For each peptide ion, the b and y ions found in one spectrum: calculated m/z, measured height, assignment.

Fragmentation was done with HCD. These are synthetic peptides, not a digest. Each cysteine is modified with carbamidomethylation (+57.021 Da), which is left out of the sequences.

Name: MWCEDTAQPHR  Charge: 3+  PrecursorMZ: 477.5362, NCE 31
175.12[19] <y1>
205.12[8] <y3++>
312.18[8] <y2>
318.13[11] <b2>
355.19[2] <y6++>
409.23[100] <y3>
412.70[2] <y7++>
478.16[5] <b3>
537.29[18] <y4>
557.24[11] <y9++>
607.20[2] <b4>
608.33[15] <y5>
650.28[3] <y10++>
709.37[12] <y6>
722.23[3] <b5>
823.27[3] <b6>
824.40[21] <y7>
953.44[11] <y8>
1113.47[5] <y9>

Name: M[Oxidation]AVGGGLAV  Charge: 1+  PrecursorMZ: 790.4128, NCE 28
189.12[7] <y2>
219.08[43] <b2>
302.21[4] <y3>
318.15[100] <b3>
375.17[21] <b4>
416.25[5] <y5>
432.19[24] <b5>
473.27[43] <y6>
489.21[52] <b6>
572.34[42] <y7>
602.30[90] <b7>
643.38[3] <y8>
673.33[84] <b8>

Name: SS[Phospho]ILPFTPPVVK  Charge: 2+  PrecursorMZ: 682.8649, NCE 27
147.11[1] <y1>
246.18[1] <y2>
368.12[64] <b3>
442.77[15] <y8++>
481.21[5] <b4>
499.31[13] <y9++>
539.36[14] <y5>
639.35[1] <y11++>
640.40[5] <y6>
787.47[3] <y7>
884.52[100] <y8>
997.61[18] <y9>

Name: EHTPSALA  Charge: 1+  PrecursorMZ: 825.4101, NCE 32
267.11[93] <b2>
368.16[100] <b3>
458.26[90] <y5>
559.31[23] <y6>
623.28[11] <b6>
696.37[6] <y7>
736.36[16] <b7>

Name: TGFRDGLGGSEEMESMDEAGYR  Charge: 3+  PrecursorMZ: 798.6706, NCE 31
159.08[5] <b2>
175.12[19] <y1>
338.18[5] <y2>
395.20[19] <y3>
466.24[28] <y4>
474.73[10] <b10++>
539.25[12] <b11++>
577.27[11] <b5>
595.28[38] <y5>
603.77[28] <b12++>
669.29[5] <b13++>
710.31[64] <y6>
733.81[3] <b14++>
747.38[24] <b7>
804.40[14] <b8>
841.35[41] <y7>
861.42[21] <b9>
928.38[100] <y8>
948.45[21] <b10>
1057.43[67] <y9>
1077.50[33] <b11>
1188.47[34] <y10>
1206.54[58] <b12>
1317.51[12] <y11>
1337.58[13] <b13>
1466.62[6] <b14>

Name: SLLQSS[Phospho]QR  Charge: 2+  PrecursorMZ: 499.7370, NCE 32
175.12[32] <y1>
201.12[100] <b2>
303.18[22] <y2>
314.21[15] <b3>
343.14[5] <y5++>
399.68[8] <y6++>
470.18[6] <y3>
557.21[15] <y4>
685.27[9] <y5>
798.35[44] <y6>

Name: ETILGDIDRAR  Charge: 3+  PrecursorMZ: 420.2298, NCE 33
175.12[9] <y1>
201.63[22] <y3++>
231.10[3] <b2>
246.16[4] <y2>
259.15[2] <y4++>
315.69[48] <y5++>
373.20[6] <y6++>
401.71[95] <y7++>
458.25[100] <y8++>
514.80[27] <y9++>
517.28[1] <y4>
565.32[6] <y10++>
630.37[1] <y5>
742.40[3] <b7>
802.42[3] <y7>

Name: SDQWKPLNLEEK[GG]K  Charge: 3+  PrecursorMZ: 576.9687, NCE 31
147.11[19] <y1>
203.07[65] <b2>
331.12[43] <b3>
380.71[14] <y5++>
389.25[45] <y2>
517.20[24] <b4>
518.29[57] <y3>
542.80[36] <y8++>
606.85[61] <y9++>
645.30[5] <b5>
647.34[88] <y4>
699.89[44] <y10++>
760.42[65] <y5>
763.92[22] <y11++>
821.43[15] <y12++>
855.44[17] <b7>
874.46[33] <y6>
969.48[26] <b8>
1084.60[100] <y8>
1212.69[6] <y9>

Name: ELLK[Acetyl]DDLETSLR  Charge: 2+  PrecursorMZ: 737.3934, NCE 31
175.12[6] <y1>
243.13[25] <b2>
288.20[3] <y2>
356.22[2] <b3>
375.24[8] <y3>
476.28[17] <y4>
526.32[1] <b4>
559.79[12] <y9++>
605.33[20] <y5>
616.33[11] <y10++>
718.41[21] <y6>
756.38[2] <b6>
833.44[30] <y7>
948.46[100] <y8>
1118.57[54] <y9>
1231.65[22] <y10>

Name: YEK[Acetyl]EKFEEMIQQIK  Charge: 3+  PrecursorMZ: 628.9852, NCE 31
147.11[21] <y1>
260.20[16] <y2>
293.11[29] <b2>
315.20[6] <y5++>
380.72[2] <y6++>
388.26[15] <y3>
434.22[3] <b6++>
463.22[21] <b3>
498.74[5] <b7++>
516.31[33] <y4>
563.26[8] <b8++>
592.26[11] <b4>
629.40[50] <y5>
647.35[15] <y10++>
685.32[1] <b10++>
711.87[12] <y11++>
720.36[5] <b5>
749.35[2] <b11++>
760.44[35] <y6>
796.92[100] <y12++>
813.38[2] <b12++>
861.44[54] <y13++>
867.42[7] <b6>
889.48[32] <y7>
996.47[8] <b7>
1018.52[22] <y8>
1125.51[17] <b8>
1165.59[18] <y9>
1256.55[10] <b9>
1293.69[4] <y10>
1369.63[3] <b10>
1422.73[3] <y11>

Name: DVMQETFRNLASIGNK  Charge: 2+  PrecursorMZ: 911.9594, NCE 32
147.11[31] <y1>
215.10[34] <b2>
261.16[36] <y2>
318.18[100] <y3>
346.14[13] <b3>
431.26[30] <y4>
474.20[6] <b4>
504.23[4] <b8++>
518.29[45] <y5>
561.26[12] <b9++>
589.33[21] <y6>
603.24[8] <b5>
610.84[5] <y11++>
617.80[12] <b10++>
653.32[5] <b11++>
675.36[4] <y12++>
696.83[5] <b12++>
702.41[5] <y7>
704.29[3] <b6>
739.39[13] <y13++>
804.91[33] <y14++>
816.46[7] <y8>
854.45[22] <y15++>
972.56[8] <y9>
1007.46[11] <b8>
1119.63[9] <y10>
1121.50[14] <b9>
1220.67[18] <y11>
1234.59[18] <b10>
1305.63[42] <b11>
1349.72[18] <y12>
1392.66[40] <b12>
1477.78[42] <y13>
1505.74[34] <b13>
1562.76[21] <b14>
1608.82[5] <y14>
1676.81[12] <b15>

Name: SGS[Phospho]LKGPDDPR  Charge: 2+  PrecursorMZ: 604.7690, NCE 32
175.12[5] <y1>
272.17[100] <y2>
449.24[1] <y8++>
599.28[1] <y5>
656.30[9] <y6>
784.39[3] <y7>
937.37[9] <b9>

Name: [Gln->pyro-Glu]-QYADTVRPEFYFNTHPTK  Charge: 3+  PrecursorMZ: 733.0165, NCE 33
147.11[53] <y1>
248.16[21] <y2>
275.10[18] <b2>
345.21[100] <y3>
346.14[18] <b3>
422.72[3] <y7++>
482.27[14] <y4>
504.25[6] <y8++>
562.21[11] <b5>
583.32[13] <y5>
697.36[31] <y6>
768.88[12] <y12++>
817.38[18] <b7>
818.42[21] <y13++>
844.43[34] <y7>
868.94[25] <y14++>
926.45[30] <y15++>
961.97[12] <y16++>
1007.49[16] <y8>
1043.48[31] <b9>
1154.56[6] <y9>
1190.55[25] <b10>
1353.61[11] <b11>
1380.66[6] <y11>

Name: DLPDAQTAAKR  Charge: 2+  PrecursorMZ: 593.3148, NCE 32
175.12[4] <y1>
229.12[4] <b2>
303.21[1] <y2>
373.22[6] <y7++>
374.25[2] <y3>
430.73[3] <y8++>
445.29[5] <y4>
479.26[100] <y9++>
535.80[4] <y10++>
546.34[12] <y5>
674.39[9] <y6>
745.43[16] <y7>
860.46[14] <y8>
957.51[26] <y9>